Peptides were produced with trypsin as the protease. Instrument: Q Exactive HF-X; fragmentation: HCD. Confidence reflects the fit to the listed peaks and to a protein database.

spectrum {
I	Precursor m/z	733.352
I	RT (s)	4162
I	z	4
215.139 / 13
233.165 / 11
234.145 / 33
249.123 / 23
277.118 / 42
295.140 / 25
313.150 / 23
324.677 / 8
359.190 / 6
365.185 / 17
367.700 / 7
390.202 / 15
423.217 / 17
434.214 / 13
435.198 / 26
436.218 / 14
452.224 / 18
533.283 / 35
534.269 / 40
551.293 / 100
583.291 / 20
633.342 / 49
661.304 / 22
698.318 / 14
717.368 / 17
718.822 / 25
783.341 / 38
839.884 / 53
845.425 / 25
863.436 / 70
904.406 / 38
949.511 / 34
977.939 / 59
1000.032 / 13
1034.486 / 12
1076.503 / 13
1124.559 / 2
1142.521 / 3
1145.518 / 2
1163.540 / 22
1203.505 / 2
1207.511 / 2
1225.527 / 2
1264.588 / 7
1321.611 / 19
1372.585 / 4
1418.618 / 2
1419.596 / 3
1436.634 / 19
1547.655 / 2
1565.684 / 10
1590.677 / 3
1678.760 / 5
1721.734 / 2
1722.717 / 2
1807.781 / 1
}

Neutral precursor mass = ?
It is 2929.379 Da, since (m/z − 1.00728) × 4 gives that value.

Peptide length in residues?
26 amino acid residues.

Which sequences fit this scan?
QHSVVPSQIFELEDGTSSYKDFAMSK
Probability: 99%
Other candidates: none found

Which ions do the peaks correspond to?
y(2) = 234.145; int. FE-CO = 249.123; int. FE = 277.118; int. PSQ-H2O = 295.140; int. PSQ = 313.150; b(6)++ = 324.677; b(7)-H2O++ = 359.190; y(3) = 365.185; int. IFE = 390.202; b(8)-H2O++ = 423.217; b(4)-H2O = 434.214; b(4)-NH3 = 435.198; y(4) = 436.218; b(4) = 452.224; b(5)-H2O = 533.283; b(5)-NH3 = 534.269; b(5) = 551.293; y(5) = 583.291; y(12)++ = 661.304; y(6) = 698.318; b(7)-H2O = 717.368; y(13)++ = 718.822; y(14)++ = 783.341; y(15)++ = 839.884; b(8)-H2O = 845.425; b(8) = 863.436; y(16)++ = 904.406; y(17)++ = 977.939; y(18)++ = 1034.486; y(9) = 1076.503; y(10) = 1163.540; y(11) = 1264.588; y(12) = 1321.611; y(13)-H2O = 1418.618; y(13)-NH3 = 1419.596; y(13) = 1436.634; y(14)-H2O = 1547.655; y(14) = 1565.684; y(15) = 1678.760

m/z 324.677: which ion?
Peak at m/z 324.677, assigned b(6)++: the first 6 residues (QHSVVP), charge 2+.

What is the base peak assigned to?
m/z 551.293: b(5), the first 5 residues (QHSVV), charge 1+.